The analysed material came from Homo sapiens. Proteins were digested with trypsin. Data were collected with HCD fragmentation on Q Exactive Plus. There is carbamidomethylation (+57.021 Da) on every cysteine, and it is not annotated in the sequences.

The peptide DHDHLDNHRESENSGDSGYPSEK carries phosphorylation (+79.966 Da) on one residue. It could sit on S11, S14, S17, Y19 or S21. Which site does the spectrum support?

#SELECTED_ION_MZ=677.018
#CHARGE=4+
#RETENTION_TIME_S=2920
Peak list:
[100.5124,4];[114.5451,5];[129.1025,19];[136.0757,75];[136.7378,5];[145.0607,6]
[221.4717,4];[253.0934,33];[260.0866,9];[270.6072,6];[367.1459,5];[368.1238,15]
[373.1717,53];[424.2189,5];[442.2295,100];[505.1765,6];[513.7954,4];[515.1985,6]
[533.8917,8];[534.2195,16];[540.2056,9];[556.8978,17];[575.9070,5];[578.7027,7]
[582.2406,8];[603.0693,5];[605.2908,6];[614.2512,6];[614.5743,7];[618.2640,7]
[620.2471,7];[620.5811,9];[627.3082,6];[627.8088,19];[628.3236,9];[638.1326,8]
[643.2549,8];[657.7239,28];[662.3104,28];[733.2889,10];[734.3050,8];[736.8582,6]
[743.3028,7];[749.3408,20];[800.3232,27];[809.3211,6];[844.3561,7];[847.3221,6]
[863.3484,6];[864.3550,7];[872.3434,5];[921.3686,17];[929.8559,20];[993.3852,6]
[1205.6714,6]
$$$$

The modification is on S21: DHDHLDNHRESENSGDSGYPS[Phospho]EK. There is a fit between y4²⁺ at 270.6072 and y4 at 540.2056 and S21, and none between y4²⁺ at 270.6072 and y4 at 540.2056 and Y19. S21 accounts for y4²⁺ at 270.6072 and y4 at 540.2056, which S17 cannot do. Take y4²⁺ at 270.6072, y4 at 540.2056 and b15²⁺ at 872.3434: this evidence fits S21 and not S14.

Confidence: secure
Peak labels:
- y1-H2O, 129.10
- immonium Y, 136.08
- SG internal, 145.06
- b2, 253.09
- SGD internal, 260.09
- y4²⁺, 270.61
- b6²⁺, 367.15
- b3, 368.12
- y4-H3PO4, 442.23
- b4, 505.18
- b13³⁺, 533.89
- y4, 540.21
- y5-H3PO4, 605.29
- b5, 618.26
- b16³⁺, 620.25
- b16³⁺ 13C, 620.58
- y6-H3PO4, 662.31
- b6, 733.29
- y19³⁺, 734.31
- b12²⁺, 743.30
- y7-H3PO4, 749.34
- b13²⁺, 800.32
- b7, 847.32
- b15-H2O²⁺, 863.35
- b15²⁺, 872.34
- b16-NH3²⁺, 921.37
- b16²⁺, 929.86
- b18-NH3²⁺, 993.39